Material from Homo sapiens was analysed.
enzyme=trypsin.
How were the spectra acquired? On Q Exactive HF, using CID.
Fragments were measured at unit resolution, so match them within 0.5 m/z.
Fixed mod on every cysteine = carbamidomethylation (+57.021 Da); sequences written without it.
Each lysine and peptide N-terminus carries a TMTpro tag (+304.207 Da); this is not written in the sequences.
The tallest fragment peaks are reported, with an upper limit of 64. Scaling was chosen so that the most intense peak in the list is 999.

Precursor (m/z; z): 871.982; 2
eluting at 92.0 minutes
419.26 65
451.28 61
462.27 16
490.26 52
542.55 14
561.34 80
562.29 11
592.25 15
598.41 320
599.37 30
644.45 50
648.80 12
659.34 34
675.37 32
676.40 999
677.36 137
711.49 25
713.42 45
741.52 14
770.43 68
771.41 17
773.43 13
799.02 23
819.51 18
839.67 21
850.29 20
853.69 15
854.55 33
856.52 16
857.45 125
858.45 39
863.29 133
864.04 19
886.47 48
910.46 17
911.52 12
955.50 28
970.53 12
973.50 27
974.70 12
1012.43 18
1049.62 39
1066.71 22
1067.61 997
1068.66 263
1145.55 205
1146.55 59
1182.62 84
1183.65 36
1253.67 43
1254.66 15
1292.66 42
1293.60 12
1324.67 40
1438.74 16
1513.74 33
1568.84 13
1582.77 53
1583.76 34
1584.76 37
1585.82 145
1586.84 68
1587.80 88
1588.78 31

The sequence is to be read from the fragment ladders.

Precursor m/z 871.982, charge 2+, neutral mass 1741.949 Da.

y series, read from the C-terminus, starting from water plus a proton (19.018):
y1 451.28: +432.26 = K(+304.21)
y2 598.41: +147.13 = F
y3 713.42: +115.01 = D
y4 770.43: +57.01 = G
y5 857.45: +87.02 = S
y7 1067.61: +210.16 = a gap (could be L/I + P, in either order)
y8 1182.62: +115.01 = D
y9 1253.67: +71.05 = A
y10 1324.67: +71.00 = A
Delta (MH+ - last y): 418.29 = N with the terminal +304.21

Stepping through the b ions from the N-terminus, beginning from a proton (1.007):
b1 419.26: +418.25 = N with the terminal +304.21
b2 490.26: +71.00 = A
b3 561.34: +71.08 = A
b4 676.40: +115.06 = D
b5 773.43: +97.03 = P
b6 886.47: +113.04 = L/I
b7 973.50: +87.03 = S
b9 1145.55: +172.05 = a gap (could be A + T, or D + G, in either order)
b10 1292.66: +147.11 = F
Whole peptide (MH+, less water) minus the last b ion: 432.29 = K(+304.21)

The peptide that matches is NAADPISGDFK, with a calculated mass of 1741.950 Da. The ladders do not distinguish L from I.

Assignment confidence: almost certain
Ion assignments: 419.26 (b1), 451.28 (y1), 462.27 (a2), 490.26 (b2), 561.34 (b3), 562.29 (b3 M+1), 598.41 (y2), 599.37 (y2 M+1), 659.34 (b4-NH3), 676.40 (b4), 677.36 (b4 M+1), 713.42 (y3), 770.43 (y4), 771.41 (y4 M+1), 773.43 (b5), 857.45 (y5), 858.45 (y5 M+1), 863.29 (precursor-H2O++), 886.47 (b6), 955.50 (b7-H2O), 973.50 (b7), 1049.62 (y7-H2O), 1067.61 (y7), 1068.66 (y7 M+1), 1145.55 (b9), 1146.55 (b9 M+1), 1182.62 (y8), 1183.65 (y8 M+1), 1253.67 (y9), 1254.66 (y9 M+1), 1292.66 (b10), 1293.60 (b10 M+1), 1324.67 (y10)